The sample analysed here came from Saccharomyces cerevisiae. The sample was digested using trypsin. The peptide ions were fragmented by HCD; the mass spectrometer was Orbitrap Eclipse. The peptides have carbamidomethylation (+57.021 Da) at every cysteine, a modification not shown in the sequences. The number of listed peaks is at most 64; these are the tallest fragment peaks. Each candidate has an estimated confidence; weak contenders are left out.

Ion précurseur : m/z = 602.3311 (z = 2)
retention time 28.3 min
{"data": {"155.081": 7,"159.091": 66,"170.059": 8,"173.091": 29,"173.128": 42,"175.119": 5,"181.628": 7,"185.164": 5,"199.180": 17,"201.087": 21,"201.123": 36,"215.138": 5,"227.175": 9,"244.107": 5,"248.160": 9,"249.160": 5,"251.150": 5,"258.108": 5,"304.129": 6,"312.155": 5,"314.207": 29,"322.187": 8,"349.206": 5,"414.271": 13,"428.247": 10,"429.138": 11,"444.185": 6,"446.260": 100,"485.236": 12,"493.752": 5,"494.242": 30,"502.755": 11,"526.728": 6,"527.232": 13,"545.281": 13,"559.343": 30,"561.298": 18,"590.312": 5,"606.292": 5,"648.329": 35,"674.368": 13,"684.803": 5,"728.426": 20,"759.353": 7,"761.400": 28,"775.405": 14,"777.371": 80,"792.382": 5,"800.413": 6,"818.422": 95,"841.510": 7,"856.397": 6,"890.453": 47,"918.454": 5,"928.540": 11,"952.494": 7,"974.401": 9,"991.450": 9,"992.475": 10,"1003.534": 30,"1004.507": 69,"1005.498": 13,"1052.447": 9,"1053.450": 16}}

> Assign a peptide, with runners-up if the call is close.
SILIESPSTTR
Confidence in the match: 99%
Lower-ranked matches: nothing close

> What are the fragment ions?
| m/z | ion |
|---|---|
| 173.128 | a2 |
| 175.119 | y1 |
| 201.123 | b2 |
| 314.207 | b3 |
| 561.298 | y5 |
| 648.329 | y6 |
| 777.371 | y7 |
| 890.453 | y8 |
| 1003.534 | y9 |
Likely interfering peptide: SSTSLSNLPAVK [z=2] - y4 414.271, y7 728.426, y8 841.510, y9 928.540